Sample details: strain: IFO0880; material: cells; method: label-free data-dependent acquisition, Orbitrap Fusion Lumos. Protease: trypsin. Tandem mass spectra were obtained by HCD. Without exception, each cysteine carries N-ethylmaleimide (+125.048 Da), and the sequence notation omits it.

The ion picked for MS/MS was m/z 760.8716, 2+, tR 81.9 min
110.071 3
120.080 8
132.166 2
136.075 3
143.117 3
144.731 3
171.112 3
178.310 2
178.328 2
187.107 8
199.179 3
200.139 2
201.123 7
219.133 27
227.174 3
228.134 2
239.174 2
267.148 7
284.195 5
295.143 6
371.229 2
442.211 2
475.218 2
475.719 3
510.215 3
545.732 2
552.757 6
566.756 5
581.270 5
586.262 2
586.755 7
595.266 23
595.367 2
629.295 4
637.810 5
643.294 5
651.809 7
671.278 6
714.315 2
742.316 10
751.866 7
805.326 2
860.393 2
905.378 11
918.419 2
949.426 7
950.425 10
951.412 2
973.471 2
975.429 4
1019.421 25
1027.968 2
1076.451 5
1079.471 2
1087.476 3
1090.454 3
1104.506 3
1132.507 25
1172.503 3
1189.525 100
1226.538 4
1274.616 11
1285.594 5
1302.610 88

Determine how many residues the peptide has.
Residue count: 14.

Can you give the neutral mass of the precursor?
The expression (m/z − 1.00728) × 2 evaluates to 1519.729 Da.

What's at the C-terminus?
Serine [S].

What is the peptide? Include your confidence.
DVDGFHAYNIGLLS
P(correct): 99%
Next best: none in contention

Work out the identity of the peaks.
219.133 [y(2)], 671.278 [b(6)], 742.316 [b(7)], 905.378 [b(8)], 1019.421 [b(9)], 510.215 [b(9)(2+)], 1132.507 [b(10)], 566.756 [b(10)(2+)], 1189.525 [b(11)], 595.266 [b(11)(2+)], 1302.610 [b(12)], 651.809 [b(12)(2+)], 201.123 [y(2)-H2O], 371.229 [y(4)-H2O], 1172.503 [b(11)-NH3], 586.262 [b(11)-H2O(2+)], 586.755 [b(11)-NH3(2+)], 1285.594 [b(12)-NH3], 643.294 [b(12)-NH3(2+)], 187.107 [a(2)], 714.315 [a(7)], 1104.506 [a(10)], 1274.616 [a(12)], 751.866 [prec-H2O(2+)], 143.117 [internal IG-CO], 171.112 [internal IG], 199.179 [internal LL-CO], 200.139 [internal NI-CO], 227.174 [internal LL], 228.134 [internal NI], 284.195 [internal IGL], 110.071 [imm H], 120.080 [imm F], 136.075 [imm Y]

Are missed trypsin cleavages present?
The peptide contains none.

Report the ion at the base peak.
What appears at m/z 1189.525 is b(11), namely the first 11 residues (DVDGFHAYNIG), charge 1+.